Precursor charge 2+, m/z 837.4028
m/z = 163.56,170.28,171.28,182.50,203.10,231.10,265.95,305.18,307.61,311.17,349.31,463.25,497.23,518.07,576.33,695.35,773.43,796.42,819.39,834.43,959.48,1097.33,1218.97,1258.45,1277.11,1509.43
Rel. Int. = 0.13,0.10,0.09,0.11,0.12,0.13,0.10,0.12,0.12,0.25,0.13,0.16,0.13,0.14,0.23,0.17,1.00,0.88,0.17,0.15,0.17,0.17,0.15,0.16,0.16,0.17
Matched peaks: 305.18 y3 +SAK, 463.25 y5 +GT, 576.33 y6 +L, 796.42 y8 +GY, 959.48 y9 +Y, 311.17 b4-H2O
Peptide matches:
1. AGVTEEQYGYLGTSAK (confidence 0.90)
Monoisotopic mass: 1672.7944 Da
Intensity explained: 33%
Bonds covered: 5 of 15
Protein match: Microtubule-associated protein 1B (Map1b, P14873)
Species: Mus musculus
Cleavage: one end was not made by the enzyme
Stretches of unproven order: A1-Q7, G9-Y10, G12-T13, S14-K16

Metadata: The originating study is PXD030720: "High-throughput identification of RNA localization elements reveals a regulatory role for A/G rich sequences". The material is from Mus musculus. Recorded for this sample: material: RNA pull-down eluate from differentiated neuronal cell lysate; extract: desthiobiotinylated RNA affinity purification. Protease used: trypsin. Run on Q Exactive HF. Charge deconvolution was applied to those fragments whose charge was readable.